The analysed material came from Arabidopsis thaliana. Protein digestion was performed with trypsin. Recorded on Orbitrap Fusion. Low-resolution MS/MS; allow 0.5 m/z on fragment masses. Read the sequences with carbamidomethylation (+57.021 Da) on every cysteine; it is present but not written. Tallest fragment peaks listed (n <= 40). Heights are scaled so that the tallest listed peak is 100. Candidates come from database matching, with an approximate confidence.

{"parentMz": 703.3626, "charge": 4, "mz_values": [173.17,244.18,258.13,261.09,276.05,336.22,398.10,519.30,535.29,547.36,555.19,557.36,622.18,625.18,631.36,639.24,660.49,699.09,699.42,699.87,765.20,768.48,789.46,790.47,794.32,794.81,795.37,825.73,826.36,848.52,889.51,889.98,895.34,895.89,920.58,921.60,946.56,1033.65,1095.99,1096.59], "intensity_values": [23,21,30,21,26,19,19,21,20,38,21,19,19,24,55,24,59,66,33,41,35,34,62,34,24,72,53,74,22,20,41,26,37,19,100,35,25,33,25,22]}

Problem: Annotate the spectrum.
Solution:
  547.36 y5
  660.49 y6 +I
  789.46 y7 +E
  920.58 y8 +M
  1033.65 y9 +I
  639.24 y11^2 +DK
  794.81 y14^2 +PVD
  1095.99 y19^2
  765.20 y20^3 +T
  519.30 b5
  848.52 b8 +TID
  825.73 b15^2
  889.51 b16^2 +K
  631.36 b17^3 +I
  699.09 parent-18^4
  790.47 y7 13C
  921.60 y8 13C

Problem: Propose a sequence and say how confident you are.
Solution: KGVSFTIDCSKPVDDKIMEIASLEK
P(correct): 99%

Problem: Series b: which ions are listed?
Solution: b5, b8, b15, b16 and b17.